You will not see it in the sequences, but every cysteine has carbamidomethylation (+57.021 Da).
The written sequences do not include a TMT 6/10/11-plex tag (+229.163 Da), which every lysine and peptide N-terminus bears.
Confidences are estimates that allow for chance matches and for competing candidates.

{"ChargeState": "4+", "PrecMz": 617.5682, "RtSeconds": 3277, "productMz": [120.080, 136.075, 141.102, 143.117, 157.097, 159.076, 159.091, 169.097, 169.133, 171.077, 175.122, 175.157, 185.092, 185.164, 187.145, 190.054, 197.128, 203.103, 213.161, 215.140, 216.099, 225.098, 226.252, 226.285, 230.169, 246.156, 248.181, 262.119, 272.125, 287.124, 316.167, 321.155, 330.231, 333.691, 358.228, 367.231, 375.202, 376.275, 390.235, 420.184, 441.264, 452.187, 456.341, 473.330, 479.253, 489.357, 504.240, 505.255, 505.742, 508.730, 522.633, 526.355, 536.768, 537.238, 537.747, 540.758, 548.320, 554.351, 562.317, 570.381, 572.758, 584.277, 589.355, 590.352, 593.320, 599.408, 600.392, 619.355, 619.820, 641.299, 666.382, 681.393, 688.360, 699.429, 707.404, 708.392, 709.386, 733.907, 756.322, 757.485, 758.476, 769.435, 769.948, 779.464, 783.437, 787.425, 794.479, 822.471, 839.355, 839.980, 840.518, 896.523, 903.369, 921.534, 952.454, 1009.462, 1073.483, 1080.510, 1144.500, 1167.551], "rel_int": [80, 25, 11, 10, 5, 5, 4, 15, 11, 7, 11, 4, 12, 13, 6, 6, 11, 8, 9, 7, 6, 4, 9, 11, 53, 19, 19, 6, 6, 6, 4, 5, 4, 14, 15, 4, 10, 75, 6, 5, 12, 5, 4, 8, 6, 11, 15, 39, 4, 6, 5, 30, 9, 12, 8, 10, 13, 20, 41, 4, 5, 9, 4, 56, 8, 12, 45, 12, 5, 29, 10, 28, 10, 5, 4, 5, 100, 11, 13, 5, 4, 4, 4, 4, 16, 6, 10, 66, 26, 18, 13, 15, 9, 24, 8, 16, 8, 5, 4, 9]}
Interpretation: QFGFIVLTTSAGIM(+15.99)DHEEAR (99%)
Elemental formula: C106[13C]4H172N27[15N]O34S
Calculated mass: 2466.2416 Da
Precursor error: +0.8 ppm
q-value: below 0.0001
Source protein: Small ribosomal subunit protein uS8 (RPS15A, P62244)
Residues: 98-117
Peak annotations: y1 175.122 | y2 246.156 | y3 375.202 | y4 504.240 | y5 641.299 | y5²⁺ 321.155 | y6 756.322 | y7 903.369 | y7²⁺ 452.187 | y8²⁺ 508.730 | y9 1073.483 | y9²⁺ 537.238 | y10 1144.500 | y10²⁺ 572.758 | b1 358.228 | b3 562.317 | b4 709.386 | b5 822.471 | b6 921.534 | y7-CH4SO²⁺ 420.184 | y8-CH4SO 952.454 | y10-CH4SO 1080.510 | y10-CH4SO²⁺ 540.758 | a1 330.231 | a4 681.393 | a5 794.479 | int SAG 216.099 | imm(F) 120.080 | whole tag 230.169

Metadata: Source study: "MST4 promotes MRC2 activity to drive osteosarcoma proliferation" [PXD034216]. This one is from Homo sapiens. Proteins were proteolysed with trypsin. Spectra were acquired by HCD fragmentation; the instrument was Orbitrap Fusion.